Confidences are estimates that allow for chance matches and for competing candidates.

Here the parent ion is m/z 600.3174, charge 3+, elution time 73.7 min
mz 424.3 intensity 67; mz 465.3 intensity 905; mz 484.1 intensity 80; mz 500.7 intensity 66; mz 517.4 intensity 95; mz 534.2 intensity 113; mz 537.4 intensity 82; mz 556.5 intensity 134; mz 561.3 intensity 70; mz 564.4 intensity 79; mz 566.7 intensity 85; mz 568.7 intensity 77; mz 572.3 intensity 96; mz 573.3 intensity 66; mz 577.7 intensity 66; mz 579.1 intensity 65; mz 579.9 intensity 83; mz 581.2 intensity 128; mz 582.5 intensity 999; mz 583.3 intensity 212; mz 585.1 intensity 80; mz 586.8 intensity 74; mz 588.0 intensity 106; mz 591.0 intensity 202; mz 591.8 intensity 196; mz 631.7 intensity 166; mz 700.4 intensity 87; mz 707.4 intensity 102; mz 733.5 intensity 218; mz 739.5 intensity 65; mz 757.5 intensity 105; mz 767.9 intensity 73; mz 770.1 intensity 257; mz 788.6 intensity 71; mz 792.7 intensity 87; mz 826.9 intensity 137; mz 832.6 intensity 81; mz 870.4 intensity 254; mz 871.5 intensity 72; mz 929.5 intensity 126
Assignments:
424.3  b(3)
465.3  y(8)^2
517.4  y(4)
534.2  b(9)^2
537.4  b(4)
577.7  b(10)^2
700.4  b(5)
733.5  y(6)
739.5  b(6)-H2O
757.5  b(6)
770.1  y(13)^2
826.9  y(14)^2
832.6  y(7)
870.4  b(7)
871.5  b(7)+i
929.5  y(8)
Peptide call: FLYLYGLPVSENEVR
Chance of being right: 99%
PTMs: none
Monoisotopic mass: 1797.9301 Da
Share of listed intensity explained: 45%
Bond coverage: 11 of 14
Protein's organism: Butyrivibrio fibrisolvens
Residues the ladder does not order: N12-R15

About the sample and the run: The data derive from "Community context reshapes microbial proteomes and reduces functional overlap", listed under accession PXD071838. The proteins were cleaved with trypsin. Note that fragmentation was by CID. Low-resolution MS/MS; allow 0.5 m/z on fragment masses.